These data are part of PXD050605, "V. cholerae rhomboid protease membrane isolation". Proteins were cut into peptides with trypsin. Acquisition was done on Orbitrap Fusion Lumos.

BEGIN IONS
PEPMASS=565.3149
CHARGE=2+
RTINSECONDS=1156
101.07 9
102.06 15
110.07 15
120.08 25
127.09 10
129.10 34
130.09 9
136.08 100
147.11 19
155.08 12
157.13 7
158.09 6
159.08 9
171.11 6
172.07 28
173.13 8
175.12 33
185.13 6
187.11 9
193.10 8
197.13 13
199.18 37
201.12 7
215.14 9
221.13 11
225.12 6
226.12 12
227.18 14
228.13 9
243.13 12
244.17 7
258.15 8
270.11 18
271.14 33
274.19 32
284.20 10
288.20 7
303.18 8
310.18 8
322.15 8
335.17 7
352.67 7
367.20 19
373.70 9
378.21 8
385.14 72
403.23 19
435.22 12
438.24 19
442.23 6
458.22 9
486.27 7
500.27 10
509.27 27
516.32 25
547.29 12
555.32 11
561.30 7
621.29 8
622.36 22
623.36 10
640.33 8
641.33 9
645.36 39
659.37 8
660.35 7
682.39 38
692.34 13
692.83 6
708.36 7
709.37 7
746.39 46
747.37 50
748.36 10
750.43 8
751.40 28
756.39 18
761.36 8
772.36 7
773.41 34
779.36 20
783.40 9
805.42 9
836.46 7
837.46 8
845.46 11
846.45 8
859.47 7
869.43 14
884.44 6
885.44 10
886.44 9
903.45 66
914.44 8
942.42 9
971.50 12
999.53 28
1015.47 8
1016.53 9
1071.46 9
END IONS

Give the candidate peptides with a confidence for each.
LLGVSENEIR, probability 99%

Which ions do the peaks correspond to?
175.12 [y1+] | 288.20 [y2+] | 747.37 [y6+] | 903.45 [y8+] | 1016.53 [y9+] | 227.18 [b2+] | 284.20 [b3+] | 158.09 [y1-NH3+] | 322.15 [y5-NH3++] | 885.44 [y8-H2O+] | 886.44 [y8-NH3+] | 500.27 [y9-NH3++] | 199.18 [a2+] | 102.06 [imm E]
Likely also present: IKHEIGSAYPGDDVQEIEVR, charge 4, m/z 564.54; its peaks: 274.19 [y2+] | 516.32 [y4+] | 645.36 [y5+] | 773.41 [y6+] | 836.46 [b8+] | 999.53 [b9+]